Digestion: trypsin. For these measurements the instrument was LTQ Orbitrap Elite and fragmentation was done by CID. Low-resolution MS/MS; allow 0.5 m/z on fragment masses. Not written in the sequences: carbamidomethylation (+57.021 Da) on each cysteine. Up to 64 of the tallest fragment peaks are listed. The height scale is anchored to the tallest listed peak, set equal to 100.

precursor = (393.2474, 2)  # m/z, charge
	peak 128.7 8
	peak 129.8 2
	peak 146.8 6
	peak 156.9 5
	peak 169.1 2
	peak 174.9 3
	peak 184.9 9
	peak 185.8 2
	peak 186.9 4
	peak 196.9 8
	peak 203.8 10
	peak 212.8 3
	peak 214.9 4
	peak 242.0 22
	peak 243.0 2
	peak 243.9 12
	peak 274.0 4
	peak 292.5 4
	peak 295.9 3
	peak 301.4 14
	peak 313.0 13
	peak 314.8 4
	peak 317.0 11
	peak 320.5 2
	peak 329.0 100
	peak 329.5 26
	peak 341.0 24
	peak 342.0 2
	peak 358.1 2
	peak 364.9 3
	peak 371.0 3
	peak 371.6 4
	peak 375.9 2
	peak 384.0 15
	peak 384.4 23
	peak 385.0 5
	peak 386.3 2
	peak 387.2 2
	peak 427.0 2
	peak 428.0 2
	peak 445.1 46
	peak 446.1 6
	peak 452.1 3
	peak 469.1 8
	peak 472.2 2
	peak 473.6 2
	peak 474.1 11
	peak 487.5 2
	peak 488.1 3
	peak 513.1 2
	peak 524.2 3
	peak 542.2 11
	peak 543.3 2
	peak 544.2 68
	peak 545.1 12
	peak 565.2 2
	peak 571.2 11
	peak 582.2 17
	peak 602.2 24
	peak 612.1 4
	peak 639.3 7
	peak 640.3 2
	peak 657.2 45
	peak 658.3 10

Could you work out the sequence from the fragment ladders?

Charge 2+ and m/z 393.2474 put the neutral mass of the precursor at 784.480 Da.

y ladder as read from the C-terminus, with water plus a proton (19.018) as the base:
y2 203.8: +184.8 = a gap (could be A + N, or G + K/Q, in either order)
y3 317.0: +113.2 = L/I
y4 445.1: +128.1 = K/Q
y5 544.2: +99.1 = V
y6 657.2: +113.0 = L/I
Interval from the last y ion to the full peptide (MH+): 128.3 = a gap (could be K/Q, or A + G, in either order)

The b series goes from the N-terminus, and its starting value is a proton (1.007):
b? 242.0: +241.0 = a gap (could be K/Q + L/I, in either order)
b? 341.0: +99.0 = V
b? 469.1: +128.1 = K/Q
b? 582.2: +113.1 = L/I
b? 639.3: +57.1 = G
From the last b ion up to MH+ less water: 128.2 = K/Q

That gives {128.3}LV(K/Q)LG(K/Q); these steps do not settle the rest. Mass does not tell L from I, so L stands for either.

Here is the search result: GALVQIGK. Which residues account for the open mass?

128.3: GA, 128.059 by calculation
Whole peptide: calculated 784.481 Da, measured 784.480.

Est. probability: 99%
Ions assigned:
329.0 → y6 2+
544.2 → y5
445.1 → y4
657.2 → y6
341.0 → b4
242.0 → b3
582.2 → b6
384.0 → precursor-H2O 2+
545.1 → y5 isotope
317.0 → y3
658.3 → y6 isotope
203.8 → y2
469.1 → b5
639.3 → b7
446.1 → y4 isotope
186.9 → y2-NH3
452.1 → b5-NH3
565.2 → b6-NH3